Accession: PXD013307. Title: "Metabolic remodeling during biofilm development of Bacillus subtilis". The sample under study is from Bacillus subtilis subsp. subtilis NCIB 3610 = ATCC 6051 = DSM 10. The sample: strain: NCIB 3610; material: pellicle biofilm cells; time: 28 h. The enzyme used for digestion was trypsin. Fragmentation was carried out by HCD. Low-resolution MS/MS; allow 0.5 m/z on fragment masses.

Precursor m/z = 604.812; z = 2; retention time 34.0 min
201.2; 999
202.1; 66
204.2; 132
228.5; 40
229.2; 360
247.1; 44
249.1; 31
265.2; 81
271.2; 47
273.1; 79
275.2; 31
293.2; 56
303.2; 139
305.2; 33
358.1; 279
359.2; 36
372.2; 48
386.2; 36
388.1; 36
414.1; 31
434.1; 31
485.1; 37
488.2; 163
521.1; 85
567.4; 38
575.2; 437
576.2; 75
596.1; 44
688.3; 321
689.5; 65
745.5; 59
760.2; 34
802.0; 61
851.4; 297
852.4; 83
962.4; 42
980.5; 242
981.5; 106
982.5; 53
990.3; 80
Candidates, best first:
1. DIEYLSGQVGK 99%
Modifications: none
Elemental formula: C53H85N13O19
Theoretical neutral mass: 1207.6085 Da
Intensity explained: 79%
Backbone bonds with an ion: 7 of 10
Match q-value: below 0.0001
Species: Bacillus subtilis
Neutral mass: 1207.609 Da
Order not shown by the fragments: D1-I2, G7-Q8, G10-K11
Annotation: 201.2 is a2 | 575.2 is y6 | 229.2 is b2 | 688.3 is y7 | 851.4 is y8 | 358.1 is b3 | 980.5 is y9 | 488.2 is y5 | 303.2 is y3 | 204.2 is y2 | 981.5 is y9+i | 521.1 is b4 | 852.4 is y8+i | 576.2 is y6+i | 689.5 is y7+i | 962.4 is y9-H2O | 359.2 is b3+i | 414.1 is y4-NH3